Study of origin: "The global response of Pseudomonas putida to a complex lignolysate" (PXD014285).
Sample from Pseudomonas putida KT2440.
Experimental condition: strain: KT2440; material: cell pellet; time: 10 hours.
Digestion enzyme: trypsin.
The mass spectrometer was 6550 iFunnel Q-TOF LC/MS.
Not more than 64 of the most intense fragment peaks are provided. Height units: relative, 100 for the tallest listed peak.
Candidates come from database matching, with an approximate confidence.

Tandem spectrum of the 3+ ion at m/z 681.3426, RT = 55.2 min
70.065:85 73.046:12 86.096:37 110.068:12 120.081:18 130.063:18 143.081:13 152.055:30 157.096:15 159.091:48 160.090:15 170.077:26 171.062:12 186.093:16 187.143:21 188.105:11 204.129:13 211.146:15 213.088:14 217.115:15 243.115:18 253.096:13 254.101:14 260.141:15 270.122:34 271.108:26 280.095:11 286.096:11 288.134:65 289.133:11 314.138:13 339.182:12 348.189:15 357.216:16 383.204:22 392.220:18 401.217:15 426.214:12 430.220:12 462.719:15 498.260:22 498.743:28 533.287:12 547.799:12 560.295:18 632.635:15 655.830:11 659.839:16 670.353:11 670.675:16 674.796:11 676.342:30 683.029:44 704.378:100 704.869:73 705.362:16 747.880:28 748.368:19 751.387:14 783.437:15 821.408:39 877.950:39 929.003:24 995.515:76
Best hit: WTLFSPSEVPDLHDLTGK
Probability: 0.99
PTMs: none; Molecular formula: C94H140N22O29; Monoisotopic mass: 2041.0157 Da; Precursor mass error: -4.7 ppm; Matched intensity: 43%; From protein: Ribonucleoside-diphosphate reductase (nrdA, Q88NM8); Residues: 501-518; Measured neutral mass: 2041.006 Da
Peak identities: [(70.065, "Imm-P"), (995.515, "y(9)"), (288.134, "b(2)"), (159.091, "Imm-W"), (821.408, "y(15)++"), (877.950, "y(16)++"), (86.096, "Imm-L/I"), (270.122, "b(2)-H2O"), (747.880, "y(14)++"), (383.204, "b(3)-H2O"), (498.260, "y(9)++"), (120.081, "Imm-F"), (392.220, "y(7)++"), (348.189, "internal-LFS"), (783.437, "y(7)"), (260.141, "a(2)"), (401.217, "b(3)"), (213.088, "internal-PD"), (533.287, "y(5)"), (547.799, "y(10)++"), (655.830, "y(12)++"), (670.353, "y(6)")]